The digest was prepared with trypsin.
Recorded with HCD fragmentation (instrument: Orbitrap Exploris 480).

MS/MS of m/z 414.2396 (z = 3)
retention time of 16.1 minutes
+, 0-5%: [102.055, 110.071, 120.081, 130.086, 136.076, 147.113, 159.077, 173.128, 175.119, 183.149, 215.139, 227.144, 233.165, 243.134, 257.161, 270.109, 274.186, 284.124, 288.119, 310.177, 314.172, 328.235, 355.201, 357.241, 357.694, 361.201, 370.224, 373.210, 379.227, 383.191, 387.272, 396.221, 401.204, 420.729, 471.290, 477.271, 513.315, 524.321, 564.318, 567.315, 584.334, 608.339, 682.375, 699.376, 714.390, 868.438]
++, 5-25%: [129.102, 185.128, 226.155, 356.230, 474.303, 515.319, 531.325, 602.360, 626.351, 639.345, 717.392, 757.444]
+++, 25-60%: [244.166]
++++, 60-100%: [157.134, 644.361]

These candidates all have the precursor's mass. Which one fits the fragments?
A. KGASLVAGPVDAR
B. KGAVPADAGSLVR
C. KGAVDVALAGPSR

Candidate B, KGAVPADAGSLVR. Matched b and y fragment ions: 2 for A, 12 for B and 3 for C.

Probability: 0.99
Marked peaks: 175.119 y1 +R, 274.186 y2 +V, 387.272 y3 +L, 474.303 y4 +S, 531.325 y5 +G, 602.360 y6 +A, 717.392 y7 +D, 257.161 b3 +KGA, 356.230 b4 +V, 227.144 b5^2 +P, 524.321 b6 +A, 639.345 b7 +D, 513.315 y5-H2O, 699.376 y7-H2O, 120.081 b3-H2O^2, 328.235 a4
Likely interfering peptide: AIETGLPK (2+, m/z 414.75): 147.113 y1, 185.128 b2, 244.166 y2, 314.172 b3, 515.319 y5, 644.361 y6, 682.375 b7, 757.444 y7